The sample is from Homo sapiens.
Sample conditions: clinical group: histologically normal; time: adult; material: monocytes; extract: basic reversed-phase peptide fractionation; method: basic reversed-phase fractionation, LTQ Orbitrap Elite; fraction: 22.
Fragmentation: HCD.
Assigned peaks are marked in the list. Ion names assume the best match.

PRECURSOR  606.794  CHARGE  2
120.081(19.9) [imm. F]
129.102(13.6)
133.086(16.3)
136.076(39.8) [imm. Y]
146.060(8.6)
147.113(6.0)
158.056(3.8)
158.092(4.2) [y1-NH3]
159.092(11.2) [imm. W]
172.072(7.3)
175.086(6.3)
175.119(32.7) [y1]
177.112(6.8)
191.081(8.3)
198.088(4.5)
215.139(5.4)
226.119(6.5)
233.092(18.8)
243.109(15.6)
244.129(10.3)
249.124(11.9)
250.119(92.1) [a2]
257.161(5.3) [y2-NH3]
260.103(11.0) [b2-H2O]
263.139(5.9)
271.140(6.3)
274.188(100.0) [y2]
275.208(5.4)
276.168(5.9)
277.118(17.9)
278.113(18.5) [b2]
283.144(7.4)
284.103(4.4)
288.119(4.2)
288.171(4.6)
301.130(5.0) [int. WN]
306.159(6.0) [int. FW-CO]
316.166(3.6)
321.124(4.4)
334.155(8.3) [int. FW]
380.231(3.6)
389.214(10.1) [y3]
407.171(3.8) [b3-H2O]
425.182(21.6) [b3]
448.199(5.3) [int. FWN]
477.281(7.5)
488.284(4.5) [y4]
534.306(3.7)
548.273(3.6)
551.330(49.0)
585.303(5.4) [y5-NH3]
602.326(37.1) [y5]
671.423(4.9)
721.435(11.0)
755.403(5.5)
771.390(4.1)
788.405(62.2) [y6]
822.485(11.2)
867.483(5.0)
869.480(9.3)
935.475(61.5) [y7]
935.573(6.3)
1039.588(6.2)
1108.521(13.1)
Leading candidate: NYFWNVDVR
Posterior probability: 99%
Modifications: none; Monoisotopic mass: 1211.5724 Da; Share of listed intensity explained: 61%; Backbone bonds with an ion: 7 of 8; From protein: Ceramide transfer protein (CERT1, Q9Y5P4); Neutral mass: 1211.573 Da; Order not shown by the fragments: N1-Y2